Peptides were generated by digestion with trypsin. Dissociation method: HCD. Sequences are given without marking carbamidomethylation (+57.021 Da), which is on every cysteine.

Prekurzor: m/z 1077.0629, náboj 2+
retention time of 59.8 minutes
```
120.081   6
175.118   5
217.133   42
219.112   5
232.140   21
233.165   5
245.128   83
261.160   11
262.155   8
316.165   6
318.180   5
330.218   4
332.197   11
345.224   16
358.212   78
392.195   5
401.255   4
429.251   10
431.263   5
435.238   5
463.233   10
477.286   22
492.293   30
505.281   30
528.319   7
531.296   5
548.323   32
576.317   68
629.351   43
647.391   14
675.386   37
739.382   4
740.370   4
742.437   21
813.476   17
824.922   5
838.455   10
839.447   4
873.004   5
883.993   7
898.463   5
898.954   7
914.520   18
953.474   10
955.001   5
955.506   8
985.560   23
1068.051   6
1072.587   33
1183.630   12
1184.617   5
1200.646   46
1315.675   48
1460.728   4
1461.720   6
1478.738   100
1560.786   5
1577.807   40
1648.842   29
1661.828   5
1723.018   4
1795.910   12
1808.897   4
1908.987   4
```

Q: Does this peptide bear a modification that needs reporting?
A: Modifications to report: none.

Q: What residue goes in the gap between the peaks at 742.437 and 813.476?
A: The gap comes to 71.039. The residue that fits is alanine (A), residue mass 71.037.

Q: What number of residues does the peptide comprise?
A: Residues: 19.

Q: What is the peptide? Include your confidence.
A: {"PFLFAVYDQSATALHFLGR": "near certain"}

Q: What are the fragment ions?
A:
120.081	Imm-F
175.118	y1
217.133	a2
219.112	internal FA
232.140	y2
233.165	internal FL-CO
245.128	b2
261.160	internal FL
318.180	internal FAV
330.218	a3
332.197	internal LFA
345.224	y3
358.212	b3
431.263	internal LFAV
477.286	a4
492.293	y4
505.281	b4
548.323	a5
576.317	b5
629.351	y5
647.391	a6
675.386	b6
742.437	y6
813.476	y7
824.922	y15²⁺
838.455	b7
898.463	y16²⁺
914.520	y8
953.474	b8
955.001	y17²⁺
955.506	y17²⁺ 13C
985.560	y9
1068.051	prec-H2O²⁺
1072.587	y10
1183.630	y11-NH3
1200.646	y11
1315.675	y12
1460.728	y13-H2O
1461.720	y13-NH3
1478.738	y13
1560.786	y14-NH3
1577.807	y14
1648.842	y15
1661.828	b15
1795.910	y16
1808.897	b16
1908.987	y17

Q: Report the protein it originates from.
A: Angiotensinogen (AGT, P01019), residues 450 to 468.